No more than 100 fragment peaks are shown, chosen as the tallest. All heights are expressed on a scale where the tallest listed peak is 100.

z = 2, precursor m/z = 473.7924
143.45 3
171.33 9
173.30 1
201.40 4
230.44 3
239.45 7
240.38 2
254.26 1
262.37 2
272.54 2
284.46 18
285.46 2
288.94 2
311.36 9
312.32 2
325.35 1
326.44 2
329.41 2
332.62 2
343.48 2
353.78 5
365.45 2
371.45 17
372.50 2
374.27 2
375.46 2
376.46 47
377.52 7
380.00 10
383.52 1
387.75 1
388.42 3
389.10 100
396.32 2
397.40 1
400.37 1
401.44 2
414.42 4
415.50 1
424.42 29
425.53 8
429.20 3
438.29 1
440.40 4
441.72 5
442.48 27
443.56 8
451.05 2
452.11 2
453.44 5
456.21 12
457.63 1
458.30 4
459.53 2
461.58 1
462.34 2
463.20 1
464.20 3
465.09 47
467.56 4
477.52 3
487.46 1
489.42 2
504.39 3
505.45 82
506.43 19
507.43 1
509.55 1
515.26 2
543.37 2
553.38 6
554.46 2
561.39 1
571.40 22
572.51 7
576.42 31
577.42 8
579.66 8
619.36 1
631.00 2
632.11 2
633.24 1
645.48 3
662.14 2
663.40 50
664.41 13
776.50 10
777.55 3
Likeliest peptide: AVLSAEK[TMT6plex]
Reliability: 0.99
Elemental formula: C39[13C]4H76N9[15N]O13; Calculated mass: 945.5698 Da; Error: +0.5 ppm; Bonds covered: 5 of 6; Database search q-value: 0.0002; Order not shown by the fragments: A1-V2
Peaks accounted for:
ion	m/z
y1	376.46
y2	505.45
y3	576.42
y4	663.40
y5	776.50
y5^2+	389.10
b2	171.33
b3	284.46
b4	371.45
b5	442.48
b6	571.40
y4-18	645.48
y5-18^2+	380.00
b5-18	424.42
b6-18	553.38
prec-18^2+	465.09
b4 isotope	372.50
y1 isotope	377.52
b5-18 isotope	425.53
b5 isotope	443.56
y2 isotope	506.43
b6-18 isotope	554.46
b6 isotope	572.51
y3 isotope	577.42
y4 isotope	664.41
y5 isotope	777.55

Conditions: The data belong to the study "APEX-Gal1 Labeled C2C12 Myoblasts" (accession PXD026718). Sample origin: Mus musculus. Experimental condition: strain: C2C12; material: myoblast cells; treatment: APEX-galectin-1 proximity labeling; extract: streptavidin enrichment of biotinylated proteins. The sample was digested using trypsin. Mass spectrometer: Orbitrap Fusion. Fragmentation method: CID. Fragment m/z values are accurate only to about 0.5.